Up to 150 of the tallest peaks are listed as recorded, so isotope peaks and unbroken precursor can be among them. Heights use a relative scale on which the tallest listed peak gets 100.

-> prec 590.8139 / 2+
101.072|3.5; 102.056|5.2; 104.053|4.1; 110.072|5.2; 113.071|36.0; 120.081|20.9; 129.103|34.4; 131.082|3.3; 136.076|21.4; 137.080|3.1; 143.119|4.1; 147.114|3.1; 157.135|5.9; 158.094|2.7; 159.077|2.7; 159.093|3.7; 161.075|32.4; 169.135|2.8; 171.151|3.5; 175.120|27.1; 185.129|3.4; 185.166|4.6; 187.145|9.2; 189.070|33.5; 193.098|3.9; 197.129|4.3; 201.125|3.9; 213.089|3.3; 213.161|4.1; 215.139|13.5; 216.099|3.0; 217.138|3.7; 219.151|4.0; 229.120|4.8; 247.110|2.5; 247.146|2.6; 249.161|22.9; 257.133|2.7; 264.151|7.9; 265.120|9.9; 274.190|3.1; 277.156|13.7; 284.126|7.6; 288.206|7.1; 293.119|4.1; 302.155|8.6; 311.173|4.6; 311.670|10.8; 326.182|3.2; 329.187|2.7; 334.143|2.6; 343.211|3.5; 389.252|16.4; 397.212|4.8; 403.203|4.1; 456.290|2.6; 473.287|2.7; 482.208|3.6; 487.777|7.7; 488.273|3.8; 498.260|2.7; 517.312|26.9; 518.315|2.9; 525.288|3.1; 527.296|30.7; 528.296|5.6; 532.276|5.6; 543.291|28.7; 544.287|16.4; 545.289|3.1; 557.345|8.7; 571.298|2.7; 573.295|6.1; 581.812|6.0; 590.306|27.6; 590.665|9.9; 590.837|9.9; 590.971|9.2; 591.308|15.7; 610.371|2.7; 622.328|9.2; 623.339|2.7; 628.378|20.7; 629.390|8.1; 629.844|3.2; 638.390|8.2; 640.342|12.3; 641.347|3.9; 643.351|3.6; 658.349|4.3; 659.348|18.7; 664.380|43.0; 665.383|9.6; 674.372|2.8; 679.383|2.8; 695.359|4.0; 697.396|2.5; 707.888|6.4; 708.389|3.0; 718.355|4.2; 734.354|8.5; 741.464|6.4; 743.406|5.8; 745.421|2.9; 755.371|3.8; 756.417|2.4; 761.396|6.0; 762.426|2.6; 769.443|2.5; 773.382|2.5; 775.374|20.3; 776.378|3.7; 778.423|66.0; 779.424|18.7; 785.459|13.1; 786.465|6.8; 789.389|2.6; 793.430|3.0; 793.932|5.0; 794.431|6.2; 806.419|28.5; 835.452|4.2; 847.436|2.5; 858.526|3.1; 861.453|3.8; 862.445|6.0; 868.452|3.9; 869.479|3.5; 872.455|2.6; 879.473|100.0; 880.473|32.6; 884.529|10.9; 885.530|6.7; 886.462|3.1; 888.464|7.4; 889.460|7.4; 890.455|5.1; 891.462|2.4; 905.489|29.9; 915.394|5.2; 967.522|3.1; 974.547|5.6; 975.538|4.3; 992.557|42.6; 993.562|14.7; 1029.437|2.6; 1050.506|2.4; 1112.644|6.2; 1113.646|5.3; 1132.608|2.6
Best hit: GMLTNFQTIR
Est. probability: 0.99
Not ruled out: nothing close
Precursor error: +5.3 ppm
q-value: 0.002
Peptide ends: one end was not made by the enzyme
Order not fixed by the main ion series: G1-M2
Peak assignments: 175.120 = y1, 288.206 = y2, 389.252 = y3, 517.312 = y4, 664.380 = y5, 778.423 = y6, 879.473 = y7, 992.557 = y8, 189.070 = b2, 302.155 = b3, 403.203 = b4, 158.094 = y1-NH3, 761.396 = y6-NH3, 862.445 = y7-NH3, 974.547 = y8-H2O, 975.538 = y8-NH3, 487.777 = y8-H2O++, 161.075 = a2, 581.812 = prec-H2O++, 187.145 = int. LT-CO, 197.129 = int. LT-H2O, 215.139 = int. LT, 216.099 = int. TN, 101.072 = Imm-Q, 104.053 = Imm-M, 120.081 = Imm-F, 518.315 = y4 M+1, 665.383 = y5 M+1, 779.424 = y6 M+1, 880.473 = y7 M+1, 993.562 = y8 M+1

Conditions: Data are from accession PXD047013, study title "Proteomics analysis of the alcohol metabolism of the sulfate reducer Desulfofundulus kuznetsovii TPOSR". The sample comes from Desulfofundulus sp. TPOSR. Sample details: strain: TPOSR (DSM 110707); genome: GCF_011393055.1; material: cells; treatment: lactate (20 mM) as electron donor; time: mid-exponential phase. Digested with trypsin. The spectra come from Orbitrap Exploris 480, and fragmentation was by HCD.